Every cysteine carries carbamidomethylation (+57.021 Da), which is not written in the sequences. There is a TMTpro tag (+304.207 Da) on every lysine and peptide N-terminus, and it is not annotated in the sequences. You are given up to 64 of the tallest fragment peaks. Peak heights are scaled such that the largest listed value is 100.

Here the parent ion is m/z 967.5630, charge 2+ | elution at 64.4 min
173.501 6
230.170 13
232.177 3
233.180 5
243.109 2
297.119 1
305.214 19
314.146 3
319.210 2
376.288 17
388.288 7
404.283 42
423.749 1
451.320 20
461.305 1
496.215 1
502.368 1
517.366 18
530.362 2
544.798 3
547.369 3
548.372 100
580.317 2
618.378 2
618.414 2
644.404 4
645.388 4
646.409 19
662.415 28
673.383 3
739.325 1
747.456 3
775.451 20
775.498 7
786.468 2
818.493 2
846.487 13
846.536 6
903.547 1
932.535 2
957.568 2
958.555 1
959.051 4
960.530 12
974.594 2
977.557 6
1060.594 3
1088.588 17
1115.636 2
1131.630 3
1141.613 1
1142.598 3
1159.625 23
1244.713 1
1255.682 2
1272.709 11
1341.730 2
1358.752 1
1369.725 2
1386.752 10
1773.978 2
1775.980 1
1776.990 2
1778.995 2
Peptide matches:
1) VLEEANQAINPK	0.99
Modified residues: only the fixed ones
Theoretical neutral mass: 1933.1130 Da
Mass error: -0.8 ppm
Bonds covered: 11 of 11
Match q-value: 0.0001
Species: Rattus norvegicus
Neutral mass: 1933.111 Da
Annotation: {"y2+": 548.372, "b1+": 404.283, "y3+": 662.415, "b8+": 1159.625, "b4+": 775.451, "y1+": 451.320, "whole tag": 305.214, "b3+": 646.409, "b2+": 517.366, "b7+": 1088.588, "a1+": 376.288, "b5+": 846.487, "b6+": 960.530, "b9+": 1272.709, "b10+": 1386.752, "y4+": 775.498, "y5+": 846.536, "precursor-NH3++": 959.051, "y3-H2O+": 644.404, "y3-NH3+": 645.388, "b8-NH3+": 1142.598, "a7+": 1060.594, "int(ANQ)": 314.146, "a8+": 1131.630, "a4+": 747.456, "int(NQ)": 243.109, "a3+": 618.414, "a6+": 932.535, "y6-NH3+": 957.568, "y6+": 974.594, "b10-NH3+": 1369.725, "a5+": 818.493, "b9-NH3+": 1255.682, "y2-H2O+": 530.362, "a9+": 1244.713, "precursor-H2O++": 958.555, "a10+": 1358.752, "b8-H2O+": 1141.613}

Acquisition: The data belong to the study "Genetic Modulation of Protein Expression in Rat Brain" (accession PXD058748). Sample source (organism): Rattus norvegicus. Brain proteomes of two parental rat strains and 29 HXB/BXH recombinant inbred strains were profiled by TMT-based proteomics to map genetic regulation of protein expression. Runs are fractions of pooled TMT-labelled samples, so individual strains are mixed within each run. Recorded for this sample: material: whole brain. Digestion was done with trypsin. Measured on Orbitrap Fusion (HCD).